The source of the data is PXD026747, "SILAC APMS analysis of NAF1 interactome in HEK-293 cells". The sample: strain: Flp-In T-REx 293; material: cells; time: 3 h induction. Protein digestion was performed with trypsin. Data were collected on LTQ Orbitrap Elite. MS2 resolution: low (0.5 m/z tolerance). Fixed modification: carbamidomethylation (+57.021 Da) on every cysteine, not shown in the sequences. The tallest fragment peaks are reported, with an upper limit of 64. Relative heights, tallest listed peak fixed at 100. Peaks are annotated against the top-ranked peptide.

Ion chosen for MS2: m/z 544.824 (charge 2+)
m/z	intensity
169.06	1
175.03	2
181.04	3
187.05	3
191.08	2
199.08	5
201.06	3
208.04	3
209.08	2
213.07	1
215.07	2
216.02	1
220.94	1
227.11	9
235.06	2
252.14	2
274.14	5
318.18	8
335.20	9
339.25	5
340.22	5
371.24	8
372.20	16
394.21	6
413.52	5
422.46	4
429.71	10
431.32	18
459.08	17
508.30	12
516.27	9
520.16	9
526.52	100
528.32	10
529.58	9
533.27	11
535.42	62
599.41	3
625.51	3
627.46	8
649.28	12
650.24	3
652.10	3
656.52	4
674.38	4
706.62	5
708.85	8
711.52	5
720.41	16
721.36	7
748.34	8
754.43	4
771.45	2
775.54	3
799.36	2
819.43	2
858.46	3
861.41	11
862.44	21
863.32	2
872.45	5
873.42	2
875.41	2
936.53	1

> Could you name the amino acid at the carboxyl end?
Arginine, symbol R.

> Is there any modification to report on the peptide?
Yes - a heavy SILAC label on R10.

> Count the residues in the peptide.
10 residues in total.

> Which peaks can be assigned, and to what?
181.04 y1 | 199.08 a2 | 227.11 b2 | 318.18 y3-NH3 | 335.20 y3 | 431.32 y4-NH3 | 516.27 a5 | 528.32 y5-NH3 | 535.42 parent-H2O++ | 674.38 y6 | 754.43 b7 | 775.54 y7 | 862.44 y8 | 863.32 y8 isotope

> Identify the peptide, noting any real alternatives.
  IISTEPLPGR[Label:13C(6)], confident

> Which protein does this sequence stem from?
La-related protein 7 (LARP7, Q4G0J3), residues 459 to 468.

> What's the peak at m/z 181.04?
m/z 181.04 is y1: the last residue (R), charge 1+.

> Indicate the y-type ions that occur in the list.
y1, y3, y6, y7 and y8.

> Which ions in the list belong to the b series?
b2 and b7.